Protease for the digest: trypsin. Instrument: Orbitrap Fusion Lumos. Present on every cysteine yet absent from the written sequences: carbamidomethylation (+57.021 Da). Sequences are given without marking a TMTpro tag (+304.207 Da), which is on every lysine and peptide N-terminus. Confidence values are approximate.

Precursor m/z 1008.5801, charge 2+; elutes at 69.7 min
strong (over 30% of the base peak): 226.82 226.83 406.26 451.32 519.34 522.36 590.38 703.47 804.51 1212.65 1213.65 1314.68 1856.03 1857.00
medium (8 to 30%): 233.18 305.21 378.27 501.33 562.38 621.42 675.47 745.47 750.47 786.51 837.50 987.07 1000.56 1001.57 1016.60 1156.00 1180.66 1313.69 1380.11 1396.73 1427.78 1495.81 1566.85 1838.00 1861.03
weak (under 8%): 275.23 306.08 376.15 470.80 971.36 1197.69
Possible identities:
#1 TIAITPDYSEVAK: very high
Modifications: only the fixed ones; Monoisotopic mass: 2015.1436 Da; Precursor error: +1.0 ppm; Share of listed intensity explained: 62%; Backbone bonds with an ion: 11 of 12; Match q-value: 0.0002; Measured neutral mass: 2015.146 Da; Order taken from the database: P6-D7
What each peak is:
305.21	intact tag
376.15	internal PDY
378.27	a1
406.26	b1
451.32	y1
501.33	b2-H2O
519.34	b2
522.36	y2
590.38	b3
621.42	y3
675.47	a4
703.47	b4
750.47	y4
786.51	b5-H2O
804.51	b5
837.50	y5
1000.56	y6
1001.57	y6 isotope
1016.60	b7
1212.65	y8
1213.65	y8 isotope
1313.69	y9